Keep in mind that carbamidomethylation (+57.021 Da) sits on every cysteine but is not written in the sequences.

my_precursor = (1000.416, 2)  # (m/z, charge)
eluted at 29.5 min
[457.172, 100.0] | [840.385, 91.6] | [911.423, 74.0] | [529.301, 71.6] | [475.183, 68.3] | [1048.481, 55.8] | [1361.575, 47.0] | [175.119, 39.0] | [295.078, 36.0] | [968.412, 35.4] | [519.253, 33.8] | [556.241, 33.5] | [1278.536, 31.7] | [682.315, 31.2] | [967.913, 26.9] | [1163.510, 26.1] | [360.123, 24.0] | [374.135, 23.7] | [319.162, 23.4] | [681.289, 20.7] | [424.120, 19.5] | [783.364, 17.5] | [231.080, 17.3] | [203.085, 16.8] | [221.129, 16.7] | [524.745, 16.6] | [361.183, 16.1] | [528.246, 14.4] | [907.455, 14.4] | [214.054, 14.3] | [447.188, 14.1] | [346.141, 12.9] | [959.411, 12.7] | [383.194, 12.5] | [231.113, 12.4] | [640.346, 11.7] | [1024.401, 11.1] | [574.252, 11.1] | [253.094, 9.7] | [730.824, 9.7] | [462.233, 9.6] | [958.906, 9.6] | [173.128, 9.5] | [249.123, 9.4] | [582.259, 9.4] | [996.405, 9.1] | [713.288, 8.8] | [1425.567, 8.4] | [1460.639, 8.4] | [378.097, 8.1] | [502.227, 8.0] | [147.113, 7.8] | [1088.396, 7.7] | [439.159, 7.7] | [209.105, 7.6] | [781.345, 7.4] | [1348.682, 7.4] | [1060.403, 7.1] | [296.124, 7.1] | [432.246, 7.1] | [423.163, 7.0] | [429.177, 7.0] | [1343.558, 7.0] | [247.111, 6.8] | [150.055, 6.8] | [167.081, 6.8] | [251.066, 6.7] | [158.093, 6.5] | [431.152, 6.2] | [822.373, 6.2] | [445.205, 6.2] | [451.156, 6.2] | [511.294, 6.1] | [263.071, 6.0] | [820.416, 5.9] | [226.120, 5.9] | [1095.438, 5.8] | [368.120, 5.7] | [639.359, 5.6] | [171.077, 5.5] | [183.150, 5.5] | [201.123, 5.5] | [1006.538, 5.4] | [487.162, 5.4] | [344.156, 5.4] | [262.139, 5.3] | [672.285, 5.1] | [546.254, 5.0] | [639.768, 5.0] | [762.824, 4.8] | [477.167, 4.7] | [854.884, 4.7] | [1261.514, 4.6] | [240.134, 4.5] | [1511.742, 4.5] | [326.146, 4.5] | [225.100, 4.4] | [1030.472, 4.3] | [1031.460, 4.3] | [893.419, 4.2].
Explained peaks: {"840.385": "y8", "911.423": "y9", "475.183": "b4-NH3", "1048.481": "y10", "175.119": "y1", "519.253": "y5", "1278.536": "y12", "682.315": "y6", "1163.510": "y11", "374.135": "b3-NH3", "783.364": "y7", "524.745": "y10^2", "361.183": "y3", "447.188": "TVMD internal", "346.141": "VMD internal", "574.252": "b5-NH3", "462.233": "y4", "582.259": "y11^2", "502.227": "y5-NH3", "439.159": "DDHA internal", "158.093": "y1-NH3", "822.373": "y8-H2O", "445.205": "y4-NH3", "368.120": "DDH internal", "344.156": "y3-NH3", "639.768": "y12^2", "1261.514": "y12-NH3", "1030.472": "y10-H2O", "1031.460": "y10-NH3", "893.419": "y9-H2O"}
Ranked matches:
1. QDFTVMDDHAGTYGTGER: 99%
Chemical formula: C83H122N24O32S
Backbone bonds with an ion: 11 of 17
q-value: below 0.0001
Observed mass: 1998.817 Da
Stretches of unproven order: Q1-M6, G16-E17

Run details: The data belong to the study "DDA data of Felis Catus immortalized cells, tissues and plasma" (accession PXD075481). The sample originates from Felis catus. Experimental condition: material: brain tissue; health: healthy. The proteins had been digested by trypsin. Acquisition: HCD on Q Exactive HF.